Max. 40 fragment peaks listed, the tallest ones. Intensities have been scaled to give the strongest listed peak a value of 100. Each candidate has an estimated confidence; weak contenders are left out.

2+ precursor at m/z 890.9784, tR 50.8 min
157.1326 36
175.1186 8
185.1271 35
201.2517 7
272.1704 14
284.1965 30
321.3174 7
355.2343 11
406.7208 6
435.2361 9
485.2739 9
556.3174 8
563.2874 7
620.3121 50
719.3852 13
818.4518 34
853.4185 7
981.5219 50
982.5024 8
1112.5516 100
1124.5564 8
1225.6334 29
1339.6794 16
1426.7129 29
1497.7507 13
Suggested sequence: AIVASNIMYVVGQYPR (99%)
Modified residues: none | Formula: C81H129N21O22S | Monoisotopic mass: 1779.9342 Da | Explained intensity: 90% | Bond coverage: 14 of 15 | From protein: Putative exportin 1 (TGGT1_249530, S7V0R9) | Observed mass: 1779.942 Da
Interpreted peaks: y9 (1112.5516); y8 (981.5219); y5 (620.3121); a2 (157.1326); b2 (185.1271); y7 (818.4518); b3 (284.1965); y10 (1225.6334); y12 (1426.7129); y11 (1339.6794); y2 (272.1704); y13 (1497.7507); y6 (719.3852); b4 (355.2343); y3 (435.2361); y1 (175.1186); b6 (556.3174); y4 (563.2874)

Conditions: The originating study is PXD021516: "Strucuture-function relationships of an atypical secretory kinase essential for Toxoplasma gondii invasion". The sample was obtained from Toxoplasma gondii GT1. Proteolytic enzyme: trypsin. MS used: Q Exactive Plus.